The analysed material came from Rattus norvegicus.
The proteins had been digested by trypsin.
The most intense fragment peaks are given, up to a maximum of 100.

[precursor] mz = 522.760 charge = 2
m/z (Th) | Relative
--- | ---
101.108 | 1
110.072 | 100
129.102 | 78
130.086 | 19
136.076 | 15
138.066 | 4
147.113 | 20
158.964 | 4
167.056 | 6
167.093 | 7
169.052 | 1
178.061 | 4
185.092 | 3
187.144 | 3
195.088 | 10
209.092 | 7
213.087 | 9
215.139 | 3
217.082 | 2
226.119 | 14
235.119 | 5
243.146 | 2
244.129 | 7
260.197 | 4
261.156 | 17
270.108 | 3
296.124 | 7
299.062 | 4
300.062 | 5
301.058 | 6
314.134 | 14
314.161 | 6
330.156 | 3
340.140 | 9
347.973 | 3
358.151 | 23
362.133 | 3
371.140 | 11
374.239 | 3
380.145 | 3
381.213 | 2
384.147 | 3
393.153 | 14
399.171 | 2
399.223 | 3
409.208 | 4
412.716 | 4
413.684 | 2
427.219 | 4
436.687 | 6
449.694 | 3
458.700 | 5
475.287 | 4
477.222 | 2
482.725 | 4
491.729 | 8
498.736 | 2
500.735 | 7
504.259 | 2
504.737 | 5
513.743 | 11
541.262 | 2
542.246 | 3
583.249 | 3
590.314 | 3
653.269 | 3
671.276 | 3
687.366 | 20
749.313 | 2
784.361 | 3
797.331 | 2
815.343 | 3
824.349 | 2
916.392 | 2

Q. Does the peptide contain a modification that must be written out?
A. Nope.

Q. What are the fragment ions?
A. {"y1": 147.11, "y2": 261.16, "y3": 374.24, "y4": 475.29, "y5": 590.31, "y6": 687.37, "y7(2+)": 412.72, "b3": 358.15, "b6": 671.28, "b7": 784.36, "y1-H2O": 129.10, "y1-NH3": 130.09, "y2-H2O": 243.15, "y2-NH3": 244.13, "b3-H2O": 340.14, "b6-H2O": 653.27, "a3": 330.16, "internal GH-CO": 167.09, "internal PD-CO": 185.09, "internal TL-CO": 187.14, "internal GH": 195.09, "internal PD": 213.09, "internal TL": 215.14, "internal DT": 217.08, "internal HP": 235.12, "internal PDT-H2O": 296.12, "internal PDT": 314.13, "internal PDTL": 427.22, "internal PDTLN": 541.26, "K immonium": 101.11, "H immonium": 110.07, "Y immonium": 136.08}

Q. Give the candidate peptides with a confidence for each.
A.
* YGHPDTLNK | secure, 99%

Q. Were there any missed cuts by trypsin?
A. It has none.